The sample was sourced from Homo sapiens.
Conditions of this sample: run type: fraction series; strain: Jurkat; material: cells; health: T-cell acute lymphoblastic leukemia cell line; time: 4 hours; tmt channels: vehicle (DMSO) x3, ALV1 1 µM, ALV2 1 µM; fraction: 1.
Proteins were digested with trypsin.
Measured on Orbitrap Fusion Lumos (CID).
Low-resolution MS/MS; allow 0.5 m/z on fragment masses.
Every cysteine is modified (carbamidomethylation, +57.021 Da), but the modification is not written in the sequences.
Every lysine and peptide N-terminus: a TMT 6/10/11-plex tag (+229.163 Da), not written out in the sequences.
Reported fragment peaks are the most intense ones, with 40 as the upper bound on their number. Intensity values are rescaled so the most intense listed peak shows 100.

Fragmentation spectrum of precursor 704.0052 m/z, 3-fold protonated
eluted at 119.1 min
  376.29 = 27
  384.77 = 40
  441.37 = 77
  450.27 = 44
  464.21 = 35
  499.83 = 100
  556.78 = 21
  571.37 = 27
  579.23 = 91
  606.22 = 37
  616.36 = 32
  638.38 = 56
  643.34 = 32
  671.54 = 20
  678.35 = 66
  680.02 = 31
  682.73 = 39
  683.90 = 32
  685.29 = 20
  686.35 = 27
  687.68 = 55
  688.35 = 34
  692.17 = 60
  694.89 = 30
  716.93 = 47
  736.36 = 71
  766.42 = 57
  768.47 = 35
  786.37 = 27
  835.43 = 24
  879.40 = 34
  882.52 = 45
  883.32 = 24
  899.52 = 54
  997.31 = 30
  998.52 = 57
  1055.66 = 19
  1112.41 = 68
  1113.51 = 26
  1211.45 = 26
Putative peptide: EVLQSLVDDGM(ox)VDCER [0.99]
Modifications: oxidation on M11
Calculated mass: 2108.9921 Da
Error: +0.8 ppm
Bond coverage: 9 of 15
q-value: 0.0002
Species: Homo sapiens
Matched peaks: {"y3": 464.21, "y9^2+": 556.78, "b3": 571.37, "y4": 579.23, "y10^2+": 606.22, "b10^2+": 643.34, "a4": 671.54, "y5": 678.35, "b11^2+": 716.93, "b12^2+": 766.42, "b5-18": 768.47, "b5": 786.37, "y7 or b6-17": 882.52, "b6": 899.52, "y8": 997.31, "b7": 998.52, "y9": 1112.41, "y9 iso1": 1113.51, "y10": 1211.45}